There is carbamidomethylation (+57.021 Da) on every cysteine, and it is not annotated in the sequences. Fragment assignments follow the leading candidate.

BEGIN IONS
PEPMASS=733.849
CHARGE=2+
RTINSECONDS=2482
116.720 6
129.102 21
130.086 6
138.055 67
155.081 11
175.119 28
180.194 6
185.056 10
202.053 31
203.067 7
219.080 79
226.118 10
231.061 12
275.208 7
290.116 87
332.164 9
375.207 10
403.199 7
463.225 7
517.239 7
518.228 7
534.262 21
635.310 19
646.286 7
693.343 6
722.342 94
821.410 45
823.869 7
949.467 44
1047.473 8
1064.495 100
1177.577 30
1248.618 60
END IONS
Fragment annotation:
m/z 155.081: b2-CH4SO
m/z 175.119: y1
m/z 219.080: b2
m/z 226.118: b3-CH4SO
m/z 290.116: b3
m/z 332.164: int. M(ox)AL
m/z 375.207: a4
m/z 403.199: b4
m/z 463.225: y4
m/z 517.239: y5-NH3
m/z 518.228: b5
m/z 534.262: y5
m/z 635.310: y6
m/z 646.286: b6
m/z 722.342: y7
m/z 821.410: y8
m/z 949.467: y9
m/z 1047.473: y10-NH3
m/z 1064.495: y10
m/z 1177.577: y11
m/z 1248.618: y12
Candidates, best first: {"AM(ox)ALDQVSTANSSR": "very high, 99%"}
Formula: C57H99N19O24S | Theoretical neutral mass: 1465.6831 Da | Bond coverage: 10 of 13 | Order taken from the database: A1-M2, N11-S13

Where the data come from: The proteins were cleaved with trypsin. Instrument of acquisition: Q Exactive HF.